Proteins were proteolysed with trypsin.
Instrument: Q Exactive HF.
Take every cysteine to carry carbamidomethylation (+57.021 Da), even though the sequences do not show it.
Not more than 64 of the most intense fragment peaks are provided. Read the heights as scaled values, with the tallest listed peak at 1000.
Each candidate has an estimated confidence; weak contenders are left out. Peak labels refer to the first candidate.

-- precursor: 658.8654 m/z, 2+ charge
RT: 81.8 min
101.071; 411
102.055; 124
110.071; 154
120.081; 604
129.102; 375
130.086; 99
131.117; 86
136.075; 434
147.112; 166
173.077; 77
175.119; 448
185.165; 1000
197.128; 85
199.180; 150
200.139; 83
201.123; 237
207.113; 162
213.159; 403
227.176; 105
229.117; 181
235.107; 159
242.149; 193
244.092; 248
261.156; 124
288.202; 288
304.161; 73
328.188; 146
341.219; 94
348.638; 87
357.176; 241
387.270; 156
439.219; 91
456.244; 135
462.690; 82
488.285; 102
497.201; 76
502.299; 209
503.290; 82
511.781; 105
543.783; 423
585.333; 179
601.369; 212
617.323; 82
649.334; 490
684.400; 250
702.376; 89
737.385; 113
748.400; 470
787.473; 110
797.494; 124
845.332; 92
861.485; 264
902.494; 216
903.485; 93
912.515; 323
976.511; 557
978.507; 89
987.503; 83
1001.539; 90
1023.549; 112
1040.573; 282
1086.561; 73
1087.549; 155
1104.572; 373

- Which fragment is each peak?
  175.119 = y(1) +R, 288.202 = y(2) +L, 387.270 = y(3) +V, 502.299 = y(4) +D, 649.334 = y(5) +M[+15.9949], 748.400 = y(6) +V, 861.485 = y(7) +L, 976.511 = y(8) +D, 1104.572 = y(9) +Q, 213.159 = b(2) +VL, 341.219 = b(3) +Q, 456.244 = b(4) +D, 585.333 = y(5)-CH4SO, 684.400 = y(6)-CH4SO, 912.515 = y(8)-CH4SO, 1040.573 = y(9)-CH4SO, 1086.561 = y(9)-H2O, 1087.549 = y(9)-NH3, 543.783 = y(9)-H2O^2+, 439.219 = b(4)-NH3, 185.165 = a(2), 201.123 = internal DL-CO, 229.117 = internal DL, 242.149 = internal LQ, 244.092 = internal QD, 328.188 = internal DLV, 357.176 = internal LQD, 101.071 = Imm-Q

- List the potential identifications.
  VLQDLVM[+15.9949]DVLR
Probability: 0.99